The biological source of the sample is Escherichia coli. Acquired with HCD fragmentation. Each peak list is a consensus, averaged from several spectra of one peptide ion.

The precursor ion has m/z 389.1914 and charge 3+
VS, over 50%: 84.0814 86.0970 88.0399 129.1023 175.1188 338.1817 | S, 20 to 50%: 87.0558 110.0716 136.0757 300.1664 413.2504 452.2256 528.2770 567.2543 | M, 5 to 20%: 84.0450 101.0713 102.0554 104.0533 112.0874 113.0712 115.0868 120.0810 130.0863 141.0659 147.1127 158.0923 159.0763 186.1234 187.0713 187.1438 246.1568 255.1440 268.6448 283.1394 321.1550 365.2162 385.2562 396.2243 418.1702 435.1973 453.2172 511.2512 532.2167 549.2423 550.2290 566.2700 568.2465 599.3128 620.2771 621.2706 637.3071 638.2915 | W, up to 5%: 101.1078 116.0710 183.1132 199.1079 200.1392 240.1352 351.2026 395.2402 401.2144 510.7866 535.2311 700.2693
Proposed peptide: KGNLDAN[Deamidated]NYR [0.60] or KGNLDANN[Deamidated]YR [0.40]
These differ only in where the modification sits.
Protein match: 5-methyltetrahydropteroyltriglutamate--homocysteine methyltransferase (metE, P25665); Organism: Escherichia coli
Interpreted peaks, taking the likeliest candidate:
ion	m/z
imm. L/I	86.10
y2	338.18
imm. D	88.04
imm. K-NH3	84.08
y1	175.12
b5	528.28
b3	300.17
b4	413.25
y3	452.23
y4	567.25
imm. N	87.06
imm. Y	136.08
b4-NH3	396.22
b3-NH3	283.14
y5	638.29
y4-NH3	550.23
a4	385.26
int(DA-CO)	159.08
y1-NH3	158.09
b6	599.31
y3-NH3	435.20
y4-H2O	549.24
y2-NH3	321.16
b5-NH3	511.25
imm. R-NH3	112.09
b2	186.12
int(DA)	187.07
a1	101.11
b4-H2O	395.24